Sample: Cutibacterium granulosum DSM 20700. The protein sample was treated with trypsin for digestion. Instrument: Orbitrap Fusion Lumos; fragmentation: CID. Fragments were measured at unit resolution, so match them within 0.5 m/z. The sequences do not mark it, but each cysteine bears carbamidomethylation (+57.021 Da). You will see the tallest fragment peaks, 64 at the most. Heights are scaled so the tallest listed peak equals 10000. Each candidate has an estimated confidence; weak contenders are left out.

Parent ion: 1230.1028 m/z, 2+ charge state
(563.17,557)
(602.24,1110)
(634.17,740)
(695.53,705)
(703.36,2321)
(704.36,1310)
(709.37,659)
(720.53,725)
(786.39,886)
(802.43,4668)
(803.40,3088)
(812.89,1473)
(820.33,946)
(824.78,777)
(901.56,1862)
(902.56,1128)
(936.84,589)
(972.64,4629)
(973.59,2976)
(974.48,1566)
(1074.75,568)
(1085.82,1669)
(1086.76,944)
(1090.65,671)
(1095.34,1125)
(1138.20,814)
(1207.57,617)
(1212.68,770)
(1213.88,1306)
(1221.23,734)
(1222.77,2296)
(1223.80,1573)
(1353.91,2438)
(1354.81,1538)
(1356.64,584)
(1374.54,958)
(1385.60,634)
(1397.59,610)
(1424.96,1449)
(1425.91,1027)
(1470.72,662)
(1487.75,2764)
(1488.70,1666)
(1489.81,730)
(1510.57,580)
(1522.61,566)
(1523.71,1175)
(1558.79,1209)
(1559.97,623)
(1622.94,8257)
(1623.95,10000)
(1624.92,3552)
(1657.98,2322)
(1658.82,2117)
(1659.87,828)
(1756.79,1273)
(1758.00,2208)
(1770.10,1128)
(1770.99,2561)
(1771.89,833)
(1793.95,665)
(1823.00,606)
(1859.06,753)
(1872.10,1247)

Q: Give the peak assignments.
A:
y5: 602.24
y6: 703.36
y7: 802.43
y8: 901.56
y9: 972.64
y10: 1085.82
y11: 1222.77
y12: 1353.91
y13: 1424.96
y15: 1622.94
y16: 1770.10
b13: 1374.54
b14: 1487.75
b15: 1558.79
b16: 1657.98
b17: 1756.79
b8-NH3: 820.33
b13-H2O: 1356.64
b14-NH3: 1470.72
precursor-H2O++: 1221.23
y6 isotope: 704.36
y7 isotope: 803.40
y8 isotope: 902.56
y9 isotope: 973.59
y10 isotope: 1086.76
y11 isotope: 1223.80
y12 isotope: 1354.81
y13 isotope: 1425.91
b14 isotope: 1488.70
b15 isotope: 1559.97
y15 isotope: 1623.95
b16 isotope: 1658.82

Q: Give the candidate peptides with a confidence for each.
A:
#1 GQSSNDTFPTAMHIAVVTAINER (0.99)

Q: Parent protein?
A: Fumarate hydratase class II (fumC, U1FE75), residues 139 to 161.

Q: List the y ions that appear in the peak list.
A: y5, y6, y7, y8, y9, y10, y11, y12, y13, y15 and y16.

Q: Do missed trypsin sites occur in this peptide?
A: No missed sites.